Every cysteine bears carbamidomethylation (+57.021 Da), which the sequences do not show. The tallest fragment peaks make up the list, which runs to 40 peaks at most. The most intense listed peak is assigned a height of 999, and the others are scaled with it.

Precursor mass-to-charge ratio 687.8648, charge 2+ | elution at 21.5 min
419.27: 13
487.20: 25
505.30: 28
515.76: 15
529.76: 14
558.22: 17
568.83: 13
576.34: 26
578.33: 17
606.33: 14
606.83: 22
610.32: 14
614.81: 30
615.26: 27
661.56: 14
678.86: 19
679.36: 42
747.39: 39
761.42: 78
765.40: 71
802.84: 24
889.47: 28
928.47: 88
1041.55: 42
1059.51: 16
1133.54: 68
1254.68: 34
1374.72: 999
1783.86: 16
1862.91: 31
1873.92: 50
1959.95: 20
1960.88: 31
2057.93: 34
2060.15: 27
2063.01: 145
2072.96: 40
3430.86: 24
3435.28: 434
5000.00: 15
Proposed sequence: YGLIYHSSHIGK (prob. 90%)
PTMs: none; Chemical formula: C64H95N17O17; Calculated monoisotopic mass: 1373.7092 Da; Bonds covered: 7 of 11; Order taken from the database: G2-L3, S7-H9, I10-G11
Fragment ions: b9++ at 529.76, y11++ at 606.33, b5+ at 610.32, b11++ at 614.81, precursor-H2O++ at 678.86, precursor-NH3++ at 679.36, b6+ at 747.39, y7+ at 765.40, y8+ at 928.47, y9+ at 1041.55, precursor+ at 1374.72
Probable co-eluting peptide: LEDEQGQATSLGK (2+), giving y5+ at 505.30, y6+ at 576.34, b5+ at 615.26, y8+ at 761.42, y11+ at 1133.54

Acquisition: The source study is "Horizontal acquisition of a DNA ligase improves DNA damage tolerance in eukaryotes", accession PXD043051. Origin (species): Adineta vaga. The sample: material: whole animal soluble protein extract. Proteins were subjected to digestion with trypsin. Instrument = timsTOF Pro.